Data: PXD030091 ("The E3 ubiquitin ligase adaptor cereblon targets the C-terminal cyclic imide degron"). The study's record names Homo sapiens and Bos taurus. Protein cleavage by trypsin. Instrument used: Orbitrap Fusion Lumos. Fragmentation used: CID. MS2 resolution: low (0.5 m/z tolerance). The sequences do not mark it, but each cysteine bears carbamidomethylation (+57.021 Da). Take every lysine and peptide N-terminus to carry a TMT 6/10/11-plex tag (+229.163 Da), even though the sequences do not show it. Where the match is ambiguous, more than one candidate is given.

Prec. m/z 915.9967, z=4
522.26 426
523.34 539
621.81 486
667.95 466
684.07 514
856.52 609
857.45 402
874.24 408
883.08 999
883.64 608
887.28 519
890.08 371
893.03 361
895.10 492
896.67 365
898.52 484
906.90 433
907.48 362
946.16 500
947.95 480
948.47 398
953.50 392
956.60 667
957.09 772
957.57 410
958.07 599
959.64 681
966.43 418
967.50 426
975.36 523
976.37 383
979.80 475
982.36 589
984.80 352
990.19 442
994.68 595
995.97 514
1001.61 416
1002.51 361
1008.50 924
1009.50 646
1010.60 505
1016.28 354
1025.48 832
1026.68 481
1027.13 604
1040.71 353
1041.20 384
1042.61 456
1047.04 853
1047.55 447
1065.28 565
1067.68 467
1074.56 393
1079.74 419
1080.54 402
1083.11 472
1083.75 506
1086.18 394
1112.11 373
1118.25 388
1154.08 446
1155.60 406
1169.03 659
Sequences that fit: {"TISGGYAEYALAADHTVYTLPEKLDFK": "fairly high, 90%"}
Modified residues: only the fixed ones
Monoisotopic mass: 3659.9696 Da
Precursor error: -3.2 ppm
Intensity explained: 10%
Bond coverage: 3 of 26
From protein: Zeta-crystallin (CRYZ, O97764)
Position in protein: 98-124
Species: Bos taurus
Neutral mass: 3659.958 Da
Stretches of unproven order: T1-E8, Y9-A12, A13-D25, F26-K27
What each peak is: y2+ = 523.34; b8+ = 1008.50; b8+ isotope = 1009.50; y13++ or y23+++ = 1025.48; y15++ = 1118.25